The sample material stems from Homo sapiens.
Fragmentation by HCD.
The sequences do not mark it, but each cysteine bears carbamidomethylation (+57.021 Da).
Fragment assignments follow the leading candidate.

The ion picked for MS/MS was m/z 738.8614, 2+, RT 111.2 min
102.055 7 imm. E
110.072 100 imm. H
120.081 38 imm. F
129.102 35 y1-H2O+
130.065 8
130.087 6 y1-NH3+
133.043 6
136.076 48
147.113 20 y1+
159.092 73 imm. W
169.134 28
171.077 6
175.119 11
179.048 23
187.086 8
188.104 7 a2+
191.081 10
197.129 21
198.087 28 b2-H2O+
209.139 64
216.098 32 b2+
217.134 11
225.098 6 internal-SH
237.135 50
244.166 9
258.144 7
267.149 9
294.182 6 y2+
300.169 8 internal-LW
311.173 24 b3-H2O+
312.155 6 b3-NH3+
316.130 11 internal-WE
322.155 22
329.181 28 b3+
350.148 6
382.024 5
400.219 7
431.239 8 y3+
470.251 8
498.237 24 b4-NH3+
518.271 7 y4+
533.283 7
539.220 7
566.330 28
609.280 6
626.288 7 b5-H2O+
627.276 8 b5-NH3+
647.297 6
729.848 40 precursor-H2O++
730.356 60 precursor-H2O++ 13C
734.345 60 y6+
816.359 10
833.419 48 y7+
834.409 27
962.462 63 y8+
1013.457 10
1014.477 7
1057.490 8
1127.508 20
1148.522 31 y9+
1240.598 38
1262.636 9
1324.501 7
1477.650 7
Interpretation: QSLWEVSESHFK (confidence 99%)
Mods: none
Calculated monoisotopic mass: 1475.7045 Da
Bond coverage: 9 of 11
Protein: Pannexin-1 (PANX1, Q96RD7)
Position in protein: 181-192
Protein's organism: Homo sapiens